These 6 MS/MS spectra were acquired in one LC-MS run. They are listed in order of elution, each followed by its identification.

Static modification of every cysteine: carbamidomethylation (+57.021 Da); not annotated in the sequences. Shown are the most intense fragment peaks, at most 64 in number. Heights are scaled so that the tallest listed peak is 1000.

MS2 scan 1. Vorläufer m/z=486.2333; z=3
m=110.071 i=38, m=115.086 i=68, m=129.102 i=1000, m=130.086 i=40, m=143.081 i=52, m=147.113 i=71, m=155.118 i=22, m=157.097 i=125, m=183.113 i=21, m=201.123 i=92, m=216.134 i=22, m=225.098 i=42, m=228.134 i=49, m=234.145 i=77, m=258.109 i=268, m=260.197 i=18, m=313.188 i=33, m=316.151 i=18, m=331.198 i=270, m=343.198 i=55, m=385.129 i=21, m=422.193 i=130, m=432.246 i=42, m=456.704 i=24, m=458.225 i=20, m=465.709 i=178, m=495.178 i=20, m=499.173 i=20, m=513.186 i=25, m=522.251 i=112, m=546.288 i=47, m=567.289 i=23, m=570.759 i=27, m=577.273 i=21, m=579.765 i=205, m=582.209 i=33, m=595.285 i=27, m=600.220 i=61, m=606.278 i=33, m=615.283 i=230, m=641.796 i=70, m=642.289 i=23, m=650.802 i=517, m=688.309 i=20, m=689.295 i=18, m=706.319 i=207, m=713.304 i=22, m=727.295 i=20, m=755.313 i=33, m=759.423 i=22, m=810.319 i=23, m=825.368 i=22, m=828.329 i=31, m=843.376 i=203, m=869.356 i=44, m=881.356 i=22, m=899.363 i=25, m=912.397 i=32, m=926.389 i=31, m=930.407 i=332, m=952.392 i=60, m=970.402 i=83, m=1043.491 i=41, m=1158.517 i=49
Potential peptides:
1. GVAADISHCNTPSK, probability 0.99
Annotation:
m=110.071 i=38 imm(H), m=115.086 i=68 internal AA-28, m=129.102 i=1000 a2, m=130.086 i=40 y1-17, m=143.081 i=52 internal AA, m=147.113 i=71 y1, m=155.118 i=22 n/a, m=157.097 i=125 b2, m=183.113 i=21 internal IS-18, m=201.123 i=92 internal IS, m=216.134 i=22 y2-18, m=225.098 i=42 internal SH, m=228.134 i=49 b3, m=234.145 i=77 y2, m=258.109 i=268 internal AAD, m=260.197 i=18 n/a, m=313.188 i=33 y3-18, m=316.151 i=18 internal DIS, m=331.198 i=270 y3, m=343.198 i=55 n/a, m=385.129 i=21 internal SHC, m=422.193 i=130 y7^2+, m=432.246 i=42 y4, m=456.704 i=24 y8-18^2+, m=458.225 i=20 n/a, m=465.709 i=178 y8^2+, m=495.178 i=20 n/a, m=499.173 i=20 internal SHCN, m=513.186 i=25 internal HCNT, m=522.251 i=112 y9^2+, m=546.288 i=47 y5, m=567.289 i=23 n/a, m=570.759 i=27 y10-18^2+, m=577.273 i=21 n/a, m=579.765 i=205 y10^2+, m=582.209 i=33 n/a, m=595.285 i=27 n/a, m=600.220 i=61 n/a, m=606.278 i=33 y11-18^2+, m=615.283 i=230 y11^2+, m=641.796 i=70 y12-18^2+, m=642.289 i=23 y12-17^2+, m=650.802 i=517 y12^2+, m=688.309 i=20 y6-18, m=689.295 i=18 y6-17, m=706.319 i=207 y6, m=713.304 i=22 n/a, m=727.295 i=20 n/a, m=755.313 i=33 n/a, m=759.423 i=22 n/a, m=810.319 i=23 n/a, m=825.368 i=22 y7-18, m=828.329 i=31 n/a, m=843.376 i=203 y7, m=869.356 i=44 n/a, m=881.356 i=22 n/a, m=899.363 i=25 n/a, m=912.397 i=32 y8-18, m=926.389 i=31 n/a, m=930.407 i=332 y8, m=952.392 i=60 n/a, m=970.402 i=83 n/a, m=1043.491 i=41 y9, m=1158.517 i=49 y10

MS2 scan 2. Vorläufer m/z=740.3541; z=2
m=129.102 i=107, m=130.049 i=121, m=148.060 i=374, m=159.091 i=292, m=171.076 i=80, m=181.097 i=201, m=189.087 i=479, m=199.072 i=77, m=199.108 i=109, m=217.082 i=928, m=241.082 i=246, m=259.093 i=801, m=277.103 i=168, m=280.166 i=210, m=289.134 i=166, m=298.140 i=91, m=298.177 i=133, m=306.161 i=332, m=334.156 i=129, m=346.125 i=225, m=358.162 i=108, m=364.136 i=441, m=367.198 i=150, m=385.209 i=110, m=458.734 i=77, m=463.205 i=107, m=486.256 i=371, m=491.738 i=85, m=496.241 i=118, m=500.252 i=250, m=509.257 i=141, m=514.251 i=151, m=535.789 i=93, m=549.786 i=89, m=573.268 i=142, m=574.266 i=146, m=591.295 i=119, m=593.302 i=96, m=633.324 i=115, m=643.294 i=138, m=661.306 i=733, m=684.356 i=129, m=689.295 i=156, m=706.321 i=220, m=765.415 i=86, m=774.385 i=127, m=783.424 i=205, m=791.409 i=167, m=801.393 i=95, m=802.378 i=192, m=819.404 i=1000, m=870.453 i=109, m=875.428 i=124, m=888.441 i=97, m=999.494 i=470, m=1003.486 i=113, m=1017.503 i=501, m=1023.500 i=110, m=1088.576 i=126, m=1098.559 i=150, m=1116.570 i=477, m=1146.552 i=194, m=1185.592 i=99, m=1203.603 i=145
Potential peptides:
1. WFKEDLPTVSEE, probability 0.99
Annotation:
m=129.102 i=107 n/a, m=130.049 i=121 y1-18, m=148.060 i=374 y1, m=159.091 i=292 imm(W), m=171.076 i=80 n/a, m=181.097 i=201 internal PT-18, m=189.087 i=479 internal SE-28, m=199.072 i=77 internal SE-18, m=199.108 i=109 internal PT, m=217.082 i=928 internal SE, m=241.082 i=246 n/a, m=259.093 i=801 y2-18, m=277.103 i=168 y2, m=280.166 i=210 internal PTV-18, m=289.134 i=166 n/a, m=298.140 i=91 n/a, m=298.177 i=133 internal PTV, m=306.161 i=332 a2, m=334.156 i=129 b2, m=346.125 i=225 y3-18, m=358.162 i=108 internal EDL, m=364.136 i=441 y3, m=367.198 i=150 n/a, m=385.209 i=110 internal PTVS, m=458.734 i=77 b7^2+, m=463.205 i=107 y4, m=486.256 i=371 internal KEDL, m=491.738 i=85 n/a, m=496.241 i=118 n/a, m=500.252 i=250 b8-18^2+, m=509.257 i=141 b8^2+, m=514.251 i=151 internal PTVSE, m=535.789 i=93 n/a, m=549.786 i=89 b9-18^2+, m=573.268 i=142 n/a, m=574.266 i=146 b4-17, m=591.295 i=119 b4, m=593.302 i=96 b10-18^2+, m=633.324 i=115 n/a, m=643.294 i=138 y6-18, m=661.306 i=733 y6, m=684.356 i=129 n/a, m=689.295 i=156 b5-17, m=706.321 i=220 b5, m=765.415 i=86 n/a, m=774.385 i=127 y7, m=783.424 i=205 n/a, m=791.409 i=167 a6, m=801.393 i=95 b6-18, m=802.378 i=192 b6-17, m=819.404 i=1000 b6, m=870.453 i=109 n/a, m=875.428 i=124 n/a, m=888.441 i=97 n/a, m=999.494 i=470 b8-18, m=1003.486 i=113 n/a, m=1017.503 i=501 b8, m=1023.500 i=110 n/a, m=1088.576 i=126 a9, m=1098.559 i=150 b9-18, m=1116.570 i=477 b9, m=1146.552 i=194 y10, m=1185.592 i=99 b10-18, m=1203.603 i=145 b10

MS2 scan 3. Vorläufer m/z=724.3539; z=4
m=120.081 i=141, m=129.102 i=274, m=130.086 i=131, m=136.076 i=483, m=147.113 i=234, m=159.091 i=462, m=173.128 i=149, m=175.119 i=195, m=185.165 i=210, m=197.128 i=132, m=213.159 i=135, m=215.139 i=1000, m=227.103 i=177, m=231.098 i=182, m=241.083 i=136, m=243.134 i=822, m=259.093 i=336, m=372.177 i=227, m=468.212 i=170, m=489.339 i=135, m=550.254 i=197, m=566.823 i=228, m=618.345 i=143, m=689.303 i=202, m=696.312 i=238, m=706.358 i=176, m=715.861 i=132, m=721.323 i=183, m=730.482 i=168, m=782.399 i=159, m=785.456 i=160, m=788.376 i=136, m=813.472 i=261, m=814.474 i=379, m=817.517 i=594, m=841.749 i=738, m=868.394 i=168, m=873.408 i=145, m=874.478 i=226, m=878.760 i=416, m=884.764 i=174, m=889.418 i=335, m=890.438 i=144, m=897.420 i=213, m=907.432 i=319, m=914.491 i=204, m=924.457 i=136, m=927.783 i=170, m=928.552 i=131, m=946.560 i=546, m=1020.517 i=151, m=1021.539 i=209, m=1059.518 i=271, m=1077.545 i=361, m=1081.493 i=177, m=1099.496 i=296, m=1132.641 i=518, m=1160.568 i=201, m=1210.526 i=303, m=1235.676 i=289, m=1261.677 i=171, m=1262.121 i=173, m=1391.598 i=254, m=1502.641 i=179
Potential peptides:
1. IEEPEEIRESEEYEWESLQTLKK, probability 0.90
Annotation:
m=120.081 i=141 n/a, m=129.102 i=274 y1-18, m=130.086 i=131 y1-17, m=136.076 i=483 imm(Y), m=147.113 i=234 y1, m=159.091 i=462 imm(W), m=173.128 i=149 n/a, m=175.119 i=195 n/a, m=185.165 i=210 n/a, m=197.128 i=132 n/a, m=213.159 i=135 n/a, m=215.139 i=1000 a2, m=227.103 i=177 internal EP, m=231.098 i=182 internal EE-28, m=241.083 i=136 internal EE-18, m=243.134 i=822 b2, m=259.093 i=336 internal EE, m=372.177 i=227 b3, m=468.212 i=170 n/a, m=489.339 i=135 y4, m=550.254 i=197 n/a, m=566.823 i=228 y9^2+, m=618.345 i=143 n/a, m=689.303 i=202 n/a, m=696.312 i=238 n/a, m=706.358 i=176 n/a, m=715.861 i=132 n/a, m=721.323 i=183 n/a, m=730.482 i=168 y6, m=782.399 i=159 n/a, m=785.456 i=160 n/a, m=788.376 i=136 n/a, m=813.472 i=261 n/a, m=814.474 i=379 n/a, m=817.517 i=594 y7, m=841.749 i=738 y20^3+, m=868.394 i=168 n/a, m=873.408 i=145 n/a, m=874.478 i=226 n/a, m=878.760 i=416 n/a, m=884.764 i=174 y21^3+, m=889.418 i=335 n/a, m=890.438 i=144 n/a, m=897.420 i=213 n/a, m=907.432 i=319 n/a, m=914.491 i=204 n/a, m=924.457 i=136 n/a, m=927.783 i=170 y22^3+, m=928.552 i=131 y8-18, m=946.560 i=546 y8, m=1020.517 i=151 n/a, m=1021.539 i=209 n/a, m=1059.518 i=271 n/a, m=1077.545 i=361 n/a, m=1081.493 i=177 n/a, m=1099.496 i=296 n/a, m=1132.641 i=518 y9, m=1160.568 i=201 n/a, m=1210.526 i=303 n/a, m=1235.676 i=289 n/a, m=1261.677 i=171 y10, m=1262.121 i=173 y20^2+, m=1391.598 i=254 n/a, m=1502.641 i=179 n/a

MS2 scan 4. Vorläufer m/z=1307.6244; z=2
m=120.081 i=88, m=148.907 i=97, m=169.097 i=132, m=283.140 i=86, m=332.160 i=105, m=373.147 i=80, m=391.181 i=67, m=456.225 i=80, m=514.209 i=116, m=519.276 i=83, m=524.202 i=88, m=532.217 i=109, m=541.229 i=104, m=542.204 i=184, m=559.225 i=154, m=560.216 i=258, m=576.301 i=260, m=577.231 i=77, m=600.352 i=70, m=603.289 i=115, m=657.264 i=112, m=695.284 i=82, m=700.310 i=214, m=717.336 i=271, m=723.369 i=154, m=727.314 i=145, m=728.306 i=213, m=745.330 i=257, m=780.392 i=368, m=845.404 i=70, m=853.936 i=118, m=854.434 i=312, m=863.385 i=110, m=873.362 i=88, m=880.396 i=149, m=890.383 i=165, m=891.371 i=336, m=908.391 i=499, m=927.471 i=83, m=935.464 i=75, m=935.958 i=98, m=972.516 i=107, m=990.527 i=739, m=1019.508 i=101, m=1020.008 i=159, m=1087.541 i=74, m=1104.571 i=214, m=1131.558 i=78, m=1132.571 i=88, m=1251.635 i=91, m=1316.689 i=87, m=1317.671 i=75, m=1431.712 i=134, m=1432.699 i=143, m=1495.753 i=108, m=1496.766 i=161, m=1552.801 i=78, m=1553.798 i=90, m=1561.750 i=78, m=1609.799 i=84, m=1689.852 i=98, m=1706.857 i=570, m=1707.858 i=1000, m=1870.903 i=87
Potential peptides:
1. GFGGSGNPAYPGGPFFNPLGFGKDEK, probability 0.99
Annotation:
m=120.081 i=88 imm(F), m=148.907 i=97 n/a, m=169.097 i=132 internal PA, m=283.140 i=86 internal NPA, m=332.160 i=105 internal PAY, m=373.147 i=80 n/a, m=391.181 i=67 y3, m=456.225 i=80 internal PGGPF, m=514.209 i=116 n/a, m=519.276 i=83 y4, m=524.202 i=88 n/a, m=532.217 i=109 n/a, m=541.229 i=104 n/a, m=542.204 i=184 n/a, m=559.225 i=154 b7-18, m=560.216 i=258 b7-17, m=576.301 i=260 y5, m=577.231 i=77 b7, m=600.352 i=70 internal PLGFGK, m=603.289 i=115 internal PFFNP, m=657.264 i=112 b8-17, m=695.284 i=82 n/a, m=700.310 i=214 n/a, m=717.336 i=271 a9, m=723.369 i=154 y6, m=727.314 i=145 b9-18, m=728.306 i=213 b9-17, m=745.330 i=257 b9, m=780.392 i=368 y7, m=845.404 i=70 y16-17^2+, m=853.936 i=118 y16^2+, m=854.434 i=312 n/a, m=863.385 i=110 n/a, m=873.362 i=88 n/a, m=880.396 i=149 a10, m=890.383 i=165 b10-18, m=891.371 i=336 b10-17, m=908.391 i=499 b10, m=927.471 i=83 n/a, m=935.464 i=75 y17^2+, m=935.958 i=98 y17^2+ 13C, m=972.516 i=107 y9-18, m=990.527 i=739 y9, m=1019.508 i=101 y19^2+, m=1020.008 i=159 y19^2+ 13C, m=1087.541 i=74 y10-17, m=1104.571 i=214 y10, m=1131.558 i=78 n/a, m=1132.571 i=88 n/a, m=1251.635 i=91 y11, m=1316.689 i=87 n/a, m=1317.671 i=75 n/a, m=1431.712 i=134 n/a, m=1432.699 i=143 n/a, m=1495.753 i=108 y13, m=1496.766 i=161 y13 13C, m=1552.801 i=78 y14, m=1553.798 i=90 y14 13C, m=1561.750 i=78 n/a, m=1609.799 i=84 y15, m=1689.852 i=98 y16-17, m=1706.857 i=570 y16, m=1707.858 i=1000 y16 13C, m=1870.903 i=87 n/a

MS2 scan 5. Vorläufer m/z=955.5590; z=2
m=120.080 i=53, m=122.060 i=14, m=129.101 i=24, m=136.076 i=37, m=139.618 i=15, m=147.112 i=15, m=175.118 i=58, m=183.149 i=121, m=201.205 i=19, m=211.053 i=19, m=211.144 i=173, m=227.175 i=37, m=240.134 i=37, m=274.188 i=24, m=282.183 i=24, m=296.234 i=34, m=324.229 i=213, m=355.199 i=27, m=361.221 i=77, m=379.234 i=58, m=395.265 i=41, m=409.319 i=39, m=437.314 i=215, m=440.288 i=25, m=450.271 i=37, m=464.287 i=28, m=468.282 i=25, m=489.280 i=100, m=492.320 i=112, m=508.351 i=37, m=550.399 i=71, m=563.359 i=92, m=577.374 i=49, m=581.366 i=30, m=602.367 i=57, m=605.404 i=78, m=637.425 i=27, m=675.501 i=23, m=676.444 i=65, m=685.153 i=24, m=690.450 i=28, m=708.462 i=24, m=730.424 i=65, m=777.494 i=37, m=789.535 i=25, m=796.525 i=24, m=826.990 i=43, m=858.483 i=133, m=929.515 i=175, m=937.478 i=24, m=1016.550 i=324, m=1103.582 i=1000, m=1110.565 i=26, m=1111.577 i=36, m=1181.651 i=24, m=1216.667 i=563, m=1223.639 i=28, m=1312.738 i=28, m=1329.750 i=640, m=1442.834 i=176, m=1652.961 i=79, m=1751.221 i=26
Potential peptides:
1. ASVPLILISSAQQIQSVR, probability 0.99
Annotation:
m=120.080 i=53 n/a, m=122.060 i=14 n/a, m=129.101 i=24 n/a, m=136.076 i=37 n/a, m=139.618 i=15 n/a, m=147.112 i=15 n/a, m=175.118 i=58 y1, m=183.149 i=121 internal PL-28, m=201.205 i=19 n/a, m=211.053 i=19 n/a, m=211.144 i=173 internal PL, m=227.175 i=37 internal LI, m=240.134 i=37 b3-18, m=274.188 i=24 y2, m=282.183 i=24 n/a, m=296.234 i=34 n/a, m=324.229 i=213 internal PLI, m=355.199 i=27 b4, m=361.221 i=77 y3, m=379.234 i=58 n/a, m=395.265 i=41 n/a, m=409.319 i=39 n/a, m=437.314 i=215 internal PLIL, m=440.288 i=25 a5, m=450.271 i=37 b5-18, m=464.287 i=28 n/a, m=468.282 i=25 b5, m=489.280 i=100 y4, m=492.320 i=112 n/a, m=508.351 i=37 n/a, m=550.399 i=71 internal PLILI, m=563.359 i=92 b6-18, m=577.374 i=49 n/a, m=581.366 i=30 b6, m=602.367 i=57 y5, m=605.404 i=78 n/a, m=637.425 i=27 internal PLILIS, m=675.501 i=23 n/a, m=676.444 i=65 b7-18, m=685.153 i=24 n/a, m=690.450 i=28 n/a, m=708.462 i=24 n/a, m=730.424 i=65 y6, m=777.494 i=37 n/a, m=789.535 i=25 n/a, m=796.525 i=24 n/a, m=826.990 i=43 y15^2+, m=858.483 i=133 y7, m=929.515 i=175 y8, m=937.478 i=24 n/a, m=1016.550 i=324 y9, m=1103.582 i=1000 y10, m=1110.565 i=26 n/a, m=1111.577 i=36 n/a, m=1181.651 i=24 n/a, m=1216.667 i=563 y11, m=1223.639 i=28 n/a, m=1312.738 i=28 y12-17, m=1329.750 i=640 y12, m=1442.834 i=176 y13, m=1652.961 i=79 y15, m=1751.221 i=26 n/a

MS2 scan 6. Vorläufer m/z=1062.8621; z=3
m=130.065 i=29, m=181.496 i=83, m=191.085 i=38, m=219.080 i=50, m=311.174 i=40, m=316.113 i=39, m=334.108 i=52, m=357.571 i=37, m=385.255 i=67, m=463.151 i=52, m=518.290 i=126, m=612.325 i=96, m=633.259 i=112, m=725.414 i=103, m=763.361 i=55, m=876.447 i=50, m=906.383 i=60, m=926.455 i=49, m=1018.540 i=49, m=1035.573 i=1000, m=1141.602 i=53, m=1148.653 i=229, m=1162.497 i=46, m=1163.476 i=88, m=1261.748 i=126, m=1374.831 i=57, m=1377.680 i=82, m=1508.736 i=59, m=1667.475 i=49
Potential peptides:
1. M[Oxidation]ADEAVCIGEAPSSQSYLLIPNVLAAAHSR, probability 0.90
Annotation:
m=130.065 i=29 n/a, m=181.496 i=83 n/a, m=191.085 i=38 a2, m=219.080 i=50 b2, m=311.174 i=40 internal PNV, m=316.113 i=39 internal ADE, m=334.108 i=52 b3, m=357.571 i=37 n/a, m=385.255 i=67 n/a, m=463.151 i=52 b4, m=518.290 i=126 y10^2+, m=612.325 i=96 y6, m=633.259 i=112 b6, m=725.414 i=103 y7, m=763.361 i=55 n/a, m=876.447 i=50 n/a, m=906.383 i=60 b8, m=926.455 i=49 n/a, m=1018.540 i=49 y10-17, m=1035.573 i=1000 y10, m=1141.602 i=53 n/a, m=1148.653 i=229 y11, m=1162.497 i=46 n/a, m=1163.476 i=88 b11, m=1261.748 i=126 y12, m=1374.831 i=57 y13, m=1377.680 i=82 n/a, m=1508.736 i=59 n/a, m=1667.475 i=49 n/a

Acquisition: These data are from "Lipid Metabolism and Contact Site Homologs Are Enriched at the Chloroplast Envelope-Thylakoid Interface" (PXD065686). Source species: Lathyrus oleraceus. Sample details: material: chloroplast membrane fraction; extract: sucrose gradient membrane fraction, in-gel tryptic digest. Digestion enzyme: trypsin. Acquired on Orbitrap Eclipse.